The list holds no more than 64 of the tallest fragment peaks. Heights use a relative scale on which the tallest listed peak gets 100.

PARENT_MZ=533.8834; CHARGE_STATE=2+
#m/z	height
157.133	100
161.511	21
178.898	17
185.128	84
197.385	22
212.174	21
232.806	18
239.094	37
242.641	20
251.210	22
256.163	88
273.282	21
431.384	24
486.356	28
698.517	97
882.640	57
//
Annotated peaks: a_2+ (157.133) | b_2+ (185.128) | b_3+ (256.163) | y_4+ (486.356) | y_6+ (698.517) | y_8+ (882.640)
Peptide call: LAAIVILLLK
P(correct): 75%
Also possible: something else (prob. 25%)

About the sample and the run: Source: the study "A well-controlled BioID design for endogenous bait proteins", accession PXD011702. This sample is of Homo sapiens origin. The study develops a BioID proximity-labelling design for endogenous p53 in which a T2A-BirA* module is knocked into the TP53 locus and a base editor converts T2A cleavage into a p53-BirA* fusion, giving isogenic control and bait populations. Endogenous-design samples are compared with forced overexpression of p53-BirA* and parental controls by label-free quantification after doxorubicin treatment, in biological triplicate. Recorded for this sample: strain: HCT116; material: cells; treatment: doxorubicin and biotin; dose: doxorubicin 1 µM; biotin 50 µM; time: 24 h; medium: McCoy's 5A with dialyzed FBS; extract: streptavidin enrichment of biotinylated proteins. The protein sample was treated with trypsin for digestion. The instrument in this experiment was Q Exactive. The software merged each recognised isotope cluster into one peak at charge 1.